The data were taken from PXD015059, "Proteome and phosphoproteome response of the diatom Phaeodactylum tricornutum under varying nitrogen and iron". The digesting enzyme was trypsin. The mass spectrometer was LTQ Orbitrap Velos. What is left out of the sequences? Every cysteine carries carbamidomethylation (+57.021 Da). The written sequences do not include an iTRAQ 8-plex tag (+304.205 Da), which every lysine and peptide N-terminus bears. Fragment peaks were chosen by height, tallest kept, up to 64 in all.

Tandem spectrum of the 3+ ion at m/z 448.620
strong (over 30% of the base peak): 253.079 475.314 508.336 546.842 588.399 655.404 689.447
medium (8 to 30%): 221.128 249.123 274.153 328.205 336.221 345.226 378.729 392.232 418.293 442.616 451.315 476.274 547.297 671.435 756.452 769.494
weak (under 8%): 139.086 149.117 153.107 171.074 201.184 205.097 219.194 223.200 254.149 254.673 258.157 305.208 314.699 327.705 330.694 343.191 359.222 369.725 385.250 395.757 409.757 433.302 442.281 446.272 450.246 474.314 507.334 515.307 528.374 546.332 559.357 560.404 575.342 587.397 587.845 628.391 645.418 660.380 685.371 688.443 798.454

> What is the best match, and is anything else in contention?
{"LGITFGK": "99%"}

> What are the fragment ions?
int FG 205.097, int TF-CO 221.128, int TF 249.123, y2++ 254.673, tag ion 305.208, y3++ 328.205, y4-H2O++ 369.725, y4++ 378.729, b1 418.293, y1-H2O 433.302, prec-H2O+++ 442.616, y1 451.315, b2 475.314, y2 508.336, a3 560.404, b3 588.399, y3 655.404, b4-H2O 671.435, b4 689.447, y4 756.452

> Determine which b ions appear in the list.
b1, b2, b3 and b4.